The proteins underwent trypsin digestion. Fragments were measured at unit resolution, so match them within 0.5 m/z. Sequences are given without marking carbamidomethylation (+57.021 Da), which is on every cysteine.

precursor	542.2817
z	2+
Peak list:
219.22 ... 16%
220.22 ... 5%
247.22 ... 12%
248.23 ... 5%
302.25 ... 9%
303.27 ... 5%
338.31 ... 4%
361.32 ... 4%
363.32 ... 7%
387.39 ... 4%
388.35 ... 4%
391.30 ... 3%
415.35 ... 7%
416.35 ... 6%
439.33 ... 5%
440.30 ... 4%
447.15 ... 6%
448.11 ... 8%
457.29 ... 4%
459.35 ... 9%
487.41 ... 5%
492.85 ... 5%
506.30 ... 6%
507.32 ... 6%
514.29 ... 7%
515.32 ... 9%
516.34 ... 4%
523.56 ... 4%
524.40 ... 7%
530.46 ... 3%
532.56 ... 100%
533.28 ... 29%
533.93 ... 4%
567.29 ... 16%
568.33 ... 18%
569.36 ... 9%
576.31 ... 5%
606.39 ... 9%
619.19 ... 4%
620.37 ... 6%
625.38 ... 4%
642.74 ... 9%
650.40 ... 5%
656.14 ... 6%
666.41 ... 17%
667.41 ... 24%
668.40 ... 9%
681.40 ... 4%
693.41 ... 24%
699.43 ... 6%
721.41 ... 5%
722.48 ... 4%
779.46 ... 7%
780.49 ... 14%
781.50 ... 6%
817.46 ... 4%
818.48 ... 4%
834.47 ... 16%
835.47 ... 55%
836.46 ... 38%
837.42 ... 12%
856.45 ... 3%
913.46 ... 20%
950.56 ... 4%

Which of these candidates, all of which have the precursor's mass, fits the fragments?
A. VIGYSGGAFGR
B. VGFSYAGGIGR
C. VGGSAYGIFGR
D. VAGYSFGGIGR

Answer: D
Ion types: b and y; matched: 2 for A, 7 for B, 1 for C and 10 for D.

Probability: 0.99
Assigned peaks:
ion	m/z
prec-H2O(2+)	533.28
y(7)	693.41
y(9)	913.46
b(9)-H2O	834.47
y(6)	606.39
y(5)	459.35
a(4)	363.32
b(8)-H2O	721.41
b(6)	625.38
y(8)	856.45
b(4)	391.30